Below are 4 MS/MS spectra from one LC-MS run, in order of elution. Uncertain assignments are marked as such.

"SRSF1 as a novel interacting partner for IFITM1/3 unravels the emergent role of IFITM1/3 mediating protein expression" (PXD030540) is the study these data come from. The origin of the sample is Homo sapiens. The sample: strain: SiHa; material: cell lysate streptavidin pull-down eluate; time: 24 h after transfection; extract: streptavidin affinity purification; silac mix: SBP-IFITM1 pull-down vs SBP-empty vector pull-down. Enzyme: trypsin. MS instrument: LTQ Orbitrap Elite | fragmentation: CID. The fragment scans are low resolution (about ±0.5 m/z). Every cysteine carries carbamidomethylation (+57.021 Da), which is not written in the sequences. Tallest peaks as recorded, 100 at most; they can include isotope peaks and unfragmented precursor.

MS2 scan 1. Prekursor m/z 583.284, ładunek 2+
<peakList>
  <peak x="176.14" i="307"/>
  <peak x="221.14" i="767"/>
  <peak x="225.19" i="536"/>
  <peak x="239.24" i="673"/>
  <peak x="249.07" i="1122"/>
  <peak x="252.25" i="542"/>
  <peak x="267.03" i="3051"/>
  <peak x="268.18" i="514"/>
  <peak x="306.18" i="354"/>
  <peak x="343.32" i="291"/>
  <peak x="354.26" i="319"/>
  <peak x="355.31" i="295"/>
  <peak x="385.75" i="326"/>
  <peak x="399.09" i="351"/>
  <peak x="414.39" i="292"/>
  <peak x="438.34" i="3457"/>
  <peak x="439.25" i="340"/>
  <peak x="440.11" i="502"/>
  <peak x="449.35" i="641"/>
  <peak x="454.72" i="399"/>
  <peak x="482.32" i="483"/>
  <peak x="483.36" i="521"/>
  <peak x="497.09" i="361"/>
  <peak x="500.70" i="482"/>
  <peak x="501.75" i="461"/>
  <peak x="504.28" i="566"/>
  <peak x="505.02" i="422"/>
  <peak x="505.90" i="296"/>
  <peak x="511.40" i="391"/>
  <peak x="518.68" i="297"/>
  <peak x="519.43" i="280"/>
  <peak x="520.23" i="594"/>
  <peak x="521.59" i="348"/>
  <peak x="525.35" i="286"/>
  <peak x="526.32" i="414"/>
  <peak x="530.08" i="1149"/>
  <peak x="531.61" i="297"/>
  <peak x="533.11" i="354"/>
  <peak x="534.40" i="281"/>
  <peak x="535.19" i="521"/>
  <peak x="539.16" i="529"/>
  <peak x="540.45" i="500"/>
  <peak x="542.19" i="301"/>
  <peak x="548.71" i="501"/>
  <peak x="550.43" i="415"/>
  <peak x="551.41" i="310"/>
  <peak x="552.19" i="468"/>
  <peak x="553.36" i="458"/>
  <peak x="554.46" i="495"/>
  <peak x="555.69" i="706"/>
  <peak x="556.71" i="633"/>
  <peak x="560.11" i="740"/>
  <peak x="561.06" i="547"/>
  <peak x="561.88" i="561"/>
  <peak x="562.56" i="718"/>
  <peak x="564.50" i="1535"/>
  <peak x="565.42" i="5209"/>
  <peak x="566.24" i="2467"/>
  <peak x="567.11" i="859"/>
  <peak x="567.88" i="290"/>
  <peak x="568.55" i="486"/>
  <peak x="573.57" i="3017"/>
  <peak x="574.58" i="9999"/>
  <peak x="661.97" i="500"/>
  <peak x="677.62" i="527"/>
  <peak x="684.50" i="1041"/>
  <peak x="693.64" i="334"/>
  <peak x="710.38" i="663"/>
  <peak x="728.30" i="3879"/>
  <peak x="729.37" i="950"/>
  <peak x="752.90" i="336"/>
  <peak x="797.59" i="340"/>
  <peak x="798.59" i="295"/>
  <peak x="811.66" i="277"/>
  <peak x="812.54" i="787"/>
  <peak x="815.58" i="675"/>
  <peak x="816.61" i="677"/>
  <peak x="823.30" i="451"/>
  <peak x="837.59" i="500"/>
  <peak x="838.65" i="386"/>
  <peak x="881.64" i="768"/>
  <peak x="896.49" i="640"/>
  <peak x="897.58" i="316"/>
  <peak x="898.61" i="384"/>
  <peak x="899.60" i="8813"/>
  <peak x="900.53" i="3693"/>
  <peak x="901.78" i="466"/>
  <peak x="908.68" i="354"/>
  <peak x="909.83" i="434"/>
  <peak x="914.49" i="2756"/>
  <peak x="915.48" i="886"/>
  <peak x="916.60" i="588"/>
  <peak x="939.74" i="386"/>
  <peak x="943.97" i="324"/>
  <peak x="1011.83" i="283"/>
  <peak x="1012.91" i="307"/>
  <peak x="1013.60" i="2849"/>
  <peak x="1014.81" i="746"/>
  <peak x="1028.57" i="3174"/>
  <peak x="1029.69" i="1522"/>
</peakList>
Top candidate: HESQMDSVVK[+6.0201], probability 0.99
What each peak is: 252.25 (y_2) | 438.34 (y_4) | 684.50 (y_6) | 812.54 (y_7) | 899.60 (y_8) | 1028.57 (y_9) | 267.03 (b_2) | 354.26 (b_3) | 482.32 (b_4) | 728.30 (b_6) | 914.49 (b_8) | 1013.60 (b_9) | 249.07 (b_2-H2O) | 710.38 (b_6-H2O) | 896.49 (b_8-H2O) | 239.24 (a_2) | 574.58 (p-H2O++) | 439.25 (y_4 iso1) | 729.37 (b_6 iso1) | 897.58 (b_8-H2O iso1) | 900.53 (y_8 iso1) | 915.48 (b_8 iso1) | 1029.69 (y_9 iso1)

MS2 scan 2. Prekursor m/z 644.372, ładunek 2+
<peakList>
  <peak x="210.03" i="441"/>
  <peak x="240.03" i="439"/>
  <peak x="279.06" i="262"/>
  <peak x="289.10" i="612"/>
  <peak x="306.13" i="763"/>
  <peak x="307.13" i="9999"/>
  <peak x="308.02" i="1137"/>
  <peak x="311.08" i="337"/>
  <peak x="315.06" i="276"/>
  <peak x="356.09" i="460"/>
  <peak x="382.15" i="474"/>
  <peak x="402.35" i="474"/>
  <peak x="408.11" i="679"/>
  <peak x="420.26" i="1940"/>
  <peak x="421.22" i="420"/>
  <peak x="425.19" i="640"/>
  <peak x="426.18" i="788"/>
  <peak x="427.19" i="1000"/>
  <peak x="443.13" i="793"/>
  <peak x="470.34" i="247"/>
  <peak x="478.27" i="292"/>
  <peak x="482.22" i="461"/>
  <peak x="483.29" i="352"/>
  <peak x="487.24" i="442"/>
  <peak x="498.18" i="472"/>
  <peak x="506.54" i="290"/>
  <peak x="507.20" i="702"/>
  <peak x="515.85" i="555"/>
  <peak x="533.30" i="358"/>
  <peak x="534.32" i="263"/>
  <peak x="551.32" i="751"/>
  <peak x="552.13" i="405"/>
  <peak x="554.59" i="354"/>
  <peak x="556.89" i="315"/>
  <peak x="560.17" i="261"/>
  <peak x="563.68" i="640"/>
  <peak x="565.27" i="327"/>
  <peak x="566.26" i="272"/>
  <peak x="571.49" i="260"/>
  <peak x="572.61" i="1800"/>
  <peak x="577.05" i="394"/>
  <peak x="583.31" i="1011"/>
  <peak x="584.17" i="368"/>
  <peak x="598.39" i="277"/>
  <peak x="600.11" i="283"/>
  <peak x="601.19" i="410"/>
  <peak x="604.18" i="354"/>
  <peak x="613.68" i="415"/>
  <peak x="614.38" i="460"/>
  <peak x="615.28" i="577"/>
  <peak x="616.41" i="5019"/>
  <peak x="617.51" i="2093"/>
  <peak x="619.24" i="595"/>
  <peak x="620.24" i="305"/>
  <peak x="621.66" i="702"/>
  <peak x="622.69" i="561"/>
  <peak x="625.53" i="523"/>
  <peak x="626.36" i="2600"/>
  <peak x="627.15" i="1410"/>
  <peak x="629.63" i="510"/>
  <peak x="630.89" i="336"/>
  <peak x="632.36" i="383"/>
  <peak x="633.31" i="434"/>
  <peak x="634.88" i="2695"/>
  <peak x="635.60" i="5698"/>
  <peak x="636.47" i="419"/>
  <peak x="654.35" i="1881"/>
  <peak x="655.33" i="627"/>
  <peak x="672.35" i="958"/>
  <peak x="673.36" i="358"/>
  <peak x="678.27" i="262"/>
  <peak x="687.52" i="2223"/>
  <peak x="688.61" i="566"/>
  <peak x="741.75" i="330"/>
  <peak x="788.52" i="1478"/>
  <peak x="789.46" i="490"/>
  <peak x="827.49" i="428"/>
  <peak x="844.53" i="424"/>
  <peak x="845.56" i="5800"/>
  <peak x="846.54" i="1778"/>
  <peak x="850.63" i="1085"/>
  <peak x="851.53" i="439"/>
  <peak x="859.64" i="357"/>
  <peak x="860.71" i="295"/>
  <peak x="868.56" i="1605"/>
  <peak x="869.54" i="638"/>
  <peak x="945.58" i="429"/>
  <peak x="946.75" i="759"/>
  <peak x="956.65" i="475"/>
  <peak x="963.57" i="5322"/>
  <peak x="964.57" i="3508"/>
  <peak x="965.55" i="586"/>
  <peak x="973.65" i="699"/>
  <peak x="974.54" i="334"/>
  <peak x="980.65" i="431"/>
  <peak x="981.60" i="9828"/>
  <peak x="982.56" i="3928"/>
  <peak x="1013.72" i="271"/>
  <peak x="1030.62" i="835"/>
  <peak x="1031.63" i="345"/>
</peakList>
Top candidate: GSLGQGTAPVLPGK[+6.0201], probability 0.99
What each peak is: 307.13 (y_3) | 420.26 (y_4) | 616.41 (y_6) | 687.52 (y_7) | 788.52 (y_8) | 845.56 (y_9) | 973.65 (y_10) | 1030.62 (y_11) | 572.61 (y_12++) | 672.35 (b_8) | 868.56 (b_10) | 981.60 (b_11) | 598.39 (y_6-H2O) | 827.49 (y_9-H2O) | 425.19 (b_5-H2O) | 426.18 (b_5-NH3) | 482.22 (b_6-H2O) | 583.31 (b_7-H2O) | 654.35 (b_8-H2O) | 963.57 (b_11-H2O) | 635.60 (p-H2O++) | 421.22 (y_4 iso1) | 584.17 (b_7-H2O iso1) | 617.51 (y_6 iso1) | 673.36 (b_8 iso1) | 688.61 (y_7 iso1) | 789.46 (y_8 iso1) | 846.54 (y_9 iso1) | 869.54 (b_10 iso1) | 964.57 (b_11-H2O iso1) | 974.54 (y_10 iso1) | 982.56 (b_11 iso1) | 1031.63 (y_11 iso1)

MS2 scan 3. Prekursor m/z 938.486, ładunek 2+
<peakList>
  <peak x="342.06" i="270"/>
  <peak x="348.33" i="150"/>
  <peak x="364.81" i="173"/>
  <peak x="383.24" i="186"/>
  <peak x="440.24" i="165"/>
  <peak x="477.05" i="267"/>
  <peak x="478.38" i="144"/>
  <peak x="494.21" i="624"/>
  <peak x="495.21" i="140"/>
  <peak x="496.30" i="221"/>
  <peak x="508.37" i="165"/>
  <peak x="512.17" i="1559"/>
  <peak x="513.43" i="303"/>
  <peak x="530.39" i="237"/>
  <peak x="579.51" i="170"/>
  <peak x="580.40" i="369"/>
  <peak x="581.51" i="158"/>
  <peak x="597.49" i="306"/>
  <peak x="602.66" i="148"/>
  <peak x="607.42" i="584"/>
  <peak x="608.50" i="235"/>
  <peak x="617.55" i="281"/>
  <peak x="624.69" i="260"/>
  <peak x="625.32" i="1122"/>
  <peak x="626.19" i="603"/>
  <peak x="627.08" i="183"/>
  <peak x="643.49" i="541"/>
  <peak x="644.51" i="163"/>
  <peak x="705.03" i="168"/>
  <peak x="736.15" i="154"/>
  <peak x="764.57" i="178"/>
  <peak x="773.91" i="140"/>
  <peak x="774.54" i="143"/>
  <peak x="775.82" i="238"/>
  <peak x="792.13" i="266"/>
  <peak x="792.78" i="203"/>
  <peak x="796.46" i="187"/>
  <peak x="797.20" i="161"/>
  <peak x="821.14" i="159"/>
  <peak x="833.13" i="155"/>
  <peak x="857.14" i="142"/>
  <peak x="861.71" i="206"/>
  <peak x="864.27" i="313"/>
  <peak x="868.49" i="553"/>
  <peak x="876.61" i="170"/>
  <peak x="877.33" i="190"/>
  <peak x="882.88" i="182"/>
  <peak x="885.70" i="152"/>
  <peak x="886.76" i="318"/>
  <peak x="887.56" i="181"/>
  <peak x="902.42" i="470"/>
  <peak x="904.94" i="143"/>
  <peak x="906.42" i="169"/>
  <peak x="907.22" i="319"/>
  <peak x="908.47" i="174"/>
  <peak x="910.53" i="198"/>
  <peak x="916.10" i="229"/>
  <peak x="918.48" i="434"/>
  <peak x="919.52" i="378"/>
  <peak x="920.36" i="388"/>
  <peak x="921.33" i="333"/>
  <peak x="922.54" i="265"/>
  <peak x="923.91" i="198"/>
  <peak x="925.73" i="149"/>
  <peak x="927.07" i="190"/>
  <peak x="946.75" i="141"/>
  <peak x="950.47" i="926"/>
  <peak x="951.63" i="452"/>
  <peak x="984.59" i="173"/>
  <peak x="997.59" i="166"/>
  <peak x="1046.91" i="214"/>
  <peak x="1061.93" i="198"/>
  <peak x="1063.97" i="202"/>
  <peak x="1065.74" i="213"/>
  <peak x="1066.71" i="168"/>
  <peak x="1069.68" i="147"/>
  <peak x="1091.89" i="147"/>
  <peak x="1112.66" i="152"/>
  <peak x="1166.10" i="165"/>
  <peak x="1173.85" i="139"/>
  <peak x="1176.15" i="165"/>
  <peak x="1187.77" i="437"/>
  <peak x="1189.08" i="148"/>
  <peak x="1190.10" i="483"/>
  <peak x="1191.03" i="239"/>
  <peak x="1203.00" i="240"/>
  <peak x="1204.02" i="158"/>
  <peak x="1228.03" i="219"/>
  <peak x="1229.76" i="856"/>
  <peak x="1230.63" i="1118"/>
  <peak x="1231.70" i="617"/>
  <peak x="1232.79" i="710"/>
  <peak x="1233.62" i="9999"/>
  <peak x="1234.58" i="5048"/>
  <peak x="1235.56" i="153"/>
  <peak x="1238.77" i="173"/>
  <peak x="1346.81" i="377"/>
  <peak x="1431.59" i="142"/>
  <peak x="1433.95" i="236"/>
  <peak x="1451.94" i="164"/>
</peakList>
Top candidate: TVELSIPADPANLDSEAK[+6.0201], probability 0.70
What each peak is: 950.47 (y_9) | 1065.74 (y_10) | 1233.62 (y_12) | 617.55 (y_12++) | 1346.81 (y_13) | 1433.95 (y_14) | 530.39 (b_5) | 643.49 (b_6) | 512.17 (b_5-H2O) | 625.32 (b_6-H2O) | 626.19 (b_6-H2O iso1) | 644.51 (b_6 iso1) | 951.63 (y_9 iso1) | 1066.71 (y_10 iso1) | 1234.58 (y_12 iso1)

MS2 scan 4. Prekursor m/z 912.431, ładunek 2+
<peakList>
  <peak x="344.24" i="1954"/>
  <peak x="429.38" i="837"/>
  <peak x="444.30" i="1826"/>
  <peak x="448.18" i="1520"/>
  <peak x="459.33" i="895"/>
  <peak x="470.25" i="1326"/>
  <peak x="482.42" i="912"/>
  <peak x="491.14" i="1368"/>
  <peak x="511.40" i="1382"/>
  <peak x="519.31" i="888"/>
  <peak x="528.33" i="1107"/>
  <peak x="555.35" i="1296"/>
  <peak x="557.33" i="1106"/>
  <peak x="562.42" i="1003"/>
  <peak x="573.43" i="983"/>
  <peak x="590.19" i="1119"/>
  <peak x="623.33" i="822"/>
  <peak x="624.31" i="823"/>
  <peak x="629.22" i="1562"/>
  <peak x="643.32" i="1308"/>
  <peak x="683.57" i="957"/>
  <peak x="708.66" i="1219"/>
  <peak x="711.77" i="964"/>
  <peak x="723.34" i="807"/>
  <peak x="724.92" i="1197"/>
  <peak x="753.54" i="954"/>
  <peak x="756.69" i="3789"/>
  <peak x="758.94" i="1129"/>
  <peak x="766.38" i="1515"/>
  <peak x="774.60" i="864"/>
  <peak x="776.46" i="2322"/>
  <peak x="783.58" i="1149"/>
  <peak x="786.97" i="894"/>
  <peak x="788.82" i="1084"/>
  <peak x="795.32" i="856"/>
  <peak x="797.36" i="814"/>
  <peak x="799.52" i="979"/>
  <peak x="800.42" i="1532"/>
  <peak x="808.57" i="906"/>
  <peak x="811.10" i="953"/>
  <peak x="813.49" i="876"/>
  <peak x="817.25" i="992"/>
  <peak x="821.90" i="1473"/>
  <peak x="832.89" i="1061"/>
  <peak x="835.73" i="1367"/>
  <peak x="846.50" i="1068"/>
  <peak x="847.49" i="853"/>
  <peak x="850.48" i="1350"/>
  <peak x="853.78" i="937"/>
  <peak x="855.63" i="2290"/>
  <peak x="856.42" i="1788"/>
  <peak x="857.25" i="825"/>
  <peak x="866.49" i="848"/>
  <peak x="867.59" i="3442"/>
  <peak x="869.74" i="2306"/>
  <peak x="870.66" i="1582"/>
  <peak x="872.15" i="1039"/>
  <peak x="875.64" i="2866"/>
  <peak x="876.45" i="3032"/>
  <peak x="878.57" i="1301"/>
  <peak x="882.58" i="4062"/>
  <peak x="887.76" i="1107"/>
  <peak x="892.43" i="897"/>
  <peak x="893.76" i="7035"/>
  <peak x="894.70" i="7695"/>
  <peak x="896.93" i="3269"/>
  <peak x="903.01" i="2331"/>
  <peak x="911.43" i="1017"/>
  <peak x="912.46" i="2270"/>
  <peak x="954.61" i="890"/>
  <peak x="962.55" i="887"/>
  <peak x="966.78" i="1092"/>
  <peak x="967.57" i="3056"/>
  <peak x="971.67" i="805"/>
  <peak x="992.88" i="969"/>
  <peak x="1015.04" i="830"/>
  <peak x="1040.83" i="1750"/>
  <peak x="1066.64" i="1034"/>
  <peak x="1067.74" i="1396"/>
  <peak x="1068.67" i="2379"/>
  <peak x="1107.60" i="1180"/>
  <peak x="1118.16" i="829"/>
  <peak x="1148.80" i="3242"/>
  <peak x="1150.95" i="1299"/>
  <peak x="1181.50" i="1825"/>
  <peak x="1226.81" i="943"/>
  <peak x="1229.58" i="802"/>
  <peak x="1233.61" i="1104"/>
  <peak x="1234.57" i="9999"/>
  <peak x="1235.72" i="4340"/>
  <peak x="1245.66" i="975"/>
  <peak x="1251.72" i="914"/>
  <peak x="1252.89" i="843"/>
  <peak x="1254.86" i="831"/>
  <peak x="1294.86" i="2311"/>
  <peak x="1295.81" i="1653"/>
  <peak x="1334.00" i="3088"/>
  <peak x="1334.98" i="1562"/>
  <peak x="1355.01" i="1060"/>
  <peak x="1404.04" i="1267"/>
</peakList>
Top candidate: NGDGFVSLEEFLGDYR[+6.0201], probability 0.40
What each peak is: 459.33 (y_3) | 629.22 (y_5) | 776.46 (y_6) | 1234.57 (y_10) | 1334.00 (y_11) | 855.63 (y_15++) | 491.14 (b_5) | 590.19 (b_6) | 344.24 (y_2 or b_4) | 1235.72 (y_10 iso1) | 1334.98 (y_11 iso1)